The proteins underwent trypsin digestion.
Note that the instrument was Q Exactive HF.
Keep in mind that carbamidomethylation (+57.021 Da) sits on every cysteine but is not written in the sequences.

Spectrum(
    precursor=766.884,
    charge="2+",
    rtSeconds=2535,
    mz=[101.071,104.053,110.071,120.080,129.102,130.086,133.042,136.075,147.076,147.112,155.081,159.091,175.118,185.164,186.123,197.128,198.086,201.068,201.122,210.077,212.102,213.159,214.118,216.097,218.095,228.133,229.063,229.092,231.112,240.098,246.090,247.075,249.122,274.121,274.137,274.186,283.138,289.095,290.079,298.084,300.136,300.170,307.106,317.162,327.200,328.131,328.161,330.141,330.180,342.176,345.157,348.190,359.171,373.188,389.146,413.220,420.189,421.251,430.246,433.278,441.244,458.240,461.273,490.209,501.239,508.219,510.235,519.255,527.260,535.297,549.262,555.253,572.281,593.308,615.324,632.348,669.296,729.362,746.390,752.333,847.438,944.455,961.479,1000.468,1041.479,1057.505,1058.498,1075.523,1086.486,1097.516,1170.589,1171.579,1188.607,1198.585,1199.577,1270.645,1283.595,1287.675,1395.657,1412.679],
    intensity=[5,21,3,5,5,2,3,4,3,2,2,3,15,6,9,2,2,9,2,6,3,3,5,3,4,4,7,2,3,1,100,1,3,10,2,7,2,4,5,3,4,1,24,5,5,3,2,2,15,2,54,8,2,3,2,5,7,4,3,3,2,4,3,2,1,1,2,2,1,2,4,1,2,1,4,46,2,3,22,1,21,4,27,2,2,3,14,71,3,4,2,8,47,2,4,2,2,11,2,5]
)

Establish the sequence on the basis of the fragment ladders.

With a charge of 2+, the precursor at m/z 766.884 amounts to 1531.753 Da as a neutral molecule.

The y-ion series, read from the C-terminus, with a start of 19.018 (water plus a proton):
y1 175.118: +156.100 = R
y2 274.186: +99.068 = V
y3 421.251: +147.065 = F
y4 535.297: +114.046 = N
y5 632.348: +97.051 = P
y6 746.390: +114.042 = N
y7 847.438: +101.048 = T
y8 961.479: +114.041 = N
y9 1075.523: +114.044 = N
y10 1188.607: +113.084 = L/I
y11 1287.675: +99.068 = V
Going from the last y ion to the whole peptide (MH+): 245.09 = maybe M + N; order not shown

b series | from N-terminus | start H+ (1.007):
b2 246.090: +245.083 = maybe M + N; order not shown
b3 345.157: +99.067 = V
b4 458.240: +113.083 = L/I
b5 572.281: +114.041 = N

That gives [245.083]VLNNTNPNFVR; these steps do not settle the rest. Any L could be I.

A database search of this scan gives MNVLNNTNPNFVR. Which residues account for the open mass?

245.083: MN, 245.083 by calculation
Calculated mass 1531.757 Da; observed 1531.753 Da.

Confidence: 99%
Assignments: 104.053 = immonium M; 120.080 = immonium F; 175.118 = y1; 185.164 = int. VL-CO; 186.123 = int. NV-CO; 198.086 = int. NT-H2O; 212.102 = int. NP; 213.159 = int. VL; 214.118 = int. NV; 216.097 = int. NT; 218.095 = a2; 228.133 = int. LN; 229.063 = b2-NH3; 229.092 = int. NN; 246.090 = b2; 274.186 = y2; 317.162 = a3; 327.200 = int. NVL; 328.131 = b3-NH3; 330.141 = int. NNT; 342.176 = int. LNN; 345.157 = b3; 359.171 = int. PNF; 421.251 = y3; 430.246 = a4; 441.244 = int. NVLN; 458.240 = b4; 535.297 = y4; 555.253 = b5-NH3; 572.281 = b5; 615.324 = y5-NH3; 632.348 = y5; 669.296 = b6-NH3; 729.362 = y6-NH3; 746.390 = y6; 847.438 = y7; 944.455 = y8-NH3; 961.479 = y8; 1057.505 = y9-H2O; 1058.498 = y9-NH3; 1075.523 = y9; 1170.589 = y10-H2O; 1171.579 = y10-NH3; 1188.607 = y10; 1270.645 = y11-NH3; 1287.675 = y11